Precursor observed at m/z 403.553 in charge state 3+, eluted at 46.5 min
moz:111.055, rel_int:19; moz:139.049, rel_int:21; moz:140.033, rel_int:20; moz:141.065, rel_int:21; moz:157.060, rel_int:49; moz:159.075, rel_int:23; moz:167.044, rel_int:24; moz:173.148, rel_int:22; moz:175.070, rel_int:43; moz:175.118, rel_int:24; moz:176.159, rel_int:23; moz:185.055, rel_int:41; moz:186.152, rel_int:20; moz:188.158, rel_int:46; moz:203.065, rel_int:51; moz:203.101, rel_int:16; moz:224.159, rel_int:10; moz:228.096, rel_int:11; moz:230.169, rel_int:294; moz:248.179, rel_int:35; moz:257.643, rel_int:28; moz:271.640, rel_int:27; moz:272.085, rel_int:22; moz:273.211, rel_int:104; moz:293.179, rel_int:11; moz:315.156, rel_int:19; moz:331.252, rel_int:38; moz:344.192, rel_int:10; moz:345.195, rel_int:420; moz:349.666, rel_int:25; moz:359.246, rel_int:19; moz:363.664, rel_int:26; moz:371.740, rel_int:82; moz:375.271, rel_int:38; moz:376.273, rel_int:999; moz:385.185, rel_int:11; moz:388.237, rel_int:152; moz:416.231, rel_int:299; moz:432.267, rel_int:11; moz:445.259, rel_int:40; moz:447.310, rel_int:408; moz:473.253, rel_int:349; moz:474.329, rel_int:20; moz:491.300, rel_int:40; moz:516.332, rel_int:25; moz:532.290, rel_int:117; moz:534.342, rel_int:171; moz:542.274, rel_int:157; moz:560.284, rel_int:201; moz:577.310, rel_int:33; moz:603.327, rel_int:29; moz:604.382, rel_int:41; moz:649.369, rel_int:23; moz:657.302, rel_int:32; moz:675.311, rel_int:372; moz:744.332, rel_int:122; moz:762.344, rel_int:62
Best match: (+229.16)-DAGSDSAK(+229.16)
Estimated confidence: very strong, 99%
Other possibilities: none in contention
Mods: a TMT 6/10/11-plex tag on the N-terminus and a TMT 6/10/11-plex tag on K8; Species: Rattus norvegicus; Order not shown by the fragments: none
Interpreted peaks: internal SA-H2O 141.065, internal SA 159.075, internal SD-CO 175.070, internal SD-H2O 185.055, internal SD 203.065, y2^2 224.159, whole tag 230.169, b1 345.195, y1-NH3 359.246, y1 376.273, a2 388.237, b2 416.231, a3 445.259, y2 447.310, b3 473.253, y3-H2O 516.332, a4 532.290, y3 534.342, b4-H2O 542.274, b4 560.284, y4 649.369, b5-H2O 657.302, b5 675.311, b6-H2O 744.332, b6 762.344

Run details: The study's record names Mus musculus and Rattus norvegicus. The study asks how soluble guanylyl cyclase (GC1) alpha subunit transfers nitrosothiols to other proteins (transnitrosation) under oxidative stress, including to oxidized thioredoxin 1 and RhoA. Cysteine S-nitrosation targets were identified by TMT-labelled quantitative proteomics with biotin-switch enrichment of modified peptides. enzyme=trypsin. Spectrometer: Q Exactive HF.